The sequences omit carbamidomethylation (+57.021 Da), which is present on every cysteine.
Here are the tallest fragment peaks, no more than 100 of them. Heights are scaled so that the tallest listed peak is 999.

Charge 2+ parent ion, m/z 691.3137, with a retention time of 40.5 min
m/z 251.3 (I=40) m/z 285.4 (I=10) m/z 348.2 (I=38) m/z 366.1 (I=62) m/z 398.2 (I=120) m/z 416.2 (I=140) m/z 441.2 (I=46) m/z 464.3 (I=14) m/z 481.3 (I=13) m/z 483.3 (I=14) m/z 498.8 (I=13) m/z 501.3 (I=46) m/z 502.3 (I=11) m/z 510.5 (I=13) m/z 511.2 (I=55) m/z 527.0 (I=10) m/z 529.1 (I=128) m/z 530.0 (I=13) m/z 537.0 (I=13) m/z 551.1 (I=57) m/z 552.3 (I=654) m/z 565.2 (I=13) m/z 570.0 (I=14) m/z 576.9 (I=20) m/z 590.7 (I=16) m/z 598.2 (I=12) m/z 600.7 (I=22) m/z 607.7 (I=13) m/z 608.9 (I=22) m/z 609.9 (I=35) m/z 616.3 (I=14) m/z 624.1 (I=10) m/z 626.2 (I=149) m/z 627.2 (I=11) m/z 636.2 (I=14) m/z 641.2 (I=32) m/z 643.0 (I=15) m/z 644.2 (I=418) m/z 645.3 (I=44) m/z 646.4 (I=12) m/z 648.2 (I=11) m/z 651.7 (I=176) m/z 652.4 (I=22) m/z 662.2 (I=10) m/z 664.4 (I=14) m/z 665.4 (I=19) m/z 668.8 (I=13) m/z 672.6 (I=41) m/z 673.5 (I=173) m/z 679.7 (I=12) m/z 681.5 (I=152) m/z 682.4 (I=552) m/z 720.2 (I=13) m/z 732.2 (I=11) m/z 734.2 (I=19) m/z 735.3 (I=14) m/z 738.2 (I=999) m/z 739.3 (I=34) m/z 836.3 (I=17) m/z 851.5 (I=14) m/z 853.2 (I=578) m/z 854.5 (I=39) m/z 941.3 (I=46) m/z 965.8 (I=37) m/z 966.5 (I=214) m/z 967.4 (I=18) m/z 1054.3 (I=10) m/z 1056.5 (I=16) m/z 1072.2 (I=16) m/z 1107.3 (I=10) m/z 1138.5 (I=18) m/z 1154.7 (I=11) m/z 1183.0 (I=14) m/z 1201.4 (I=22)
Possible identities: {"YDHLDPAEMER(+6.02)": "confident"}
Elemental formula: C52[13C]6H86N16O21S
Theoretical neutral mass: 1380.6075 Da
Mass error: +3.8 ppm
Share of listed intensity explained: 76%
Source protein: Heat shock 70 kDa protein 4L (Hspa4l, P48722)
Residues the ladder does not order: A7-E8, M9-R11
What each peak is: b3-H2O at 398.2, b3 at 416.2, y3 at 441.2, a4 at 501.3, b4-H2O at 511.2, b4 at 529.1, b4 13C at 530.0, y9++ at 552.3, y10-H2O++ at 600.7, y10++ at 609.9, b5-H2O at 626.2, b5-H2O 13C at 627.2, y5 at 641.2, b5 at 644.2, b5 13C at 645.3, parent-H2O++ at 682.4, y6 at 738.2, y6 13C at 739.3, y7 at 853.2, b8 at 941.3, y8 at 966.5, y8 13C at 967.4

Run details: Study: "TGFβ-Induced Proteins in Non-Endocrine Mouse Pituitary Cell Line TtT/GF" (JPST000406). The sample material stems from Mus musculus. Sample conditions: strain: TtT/GF; material: cultured cells; silac mix: vehicle (light) and SB431542 TGFβ receptor I inhibitor (heavy); fraction: fraction 2. Digestion protease: trypsin. Spectra were acquired on LTQ Orbitrap. Fragment m/z values are accurate only to about 0.5.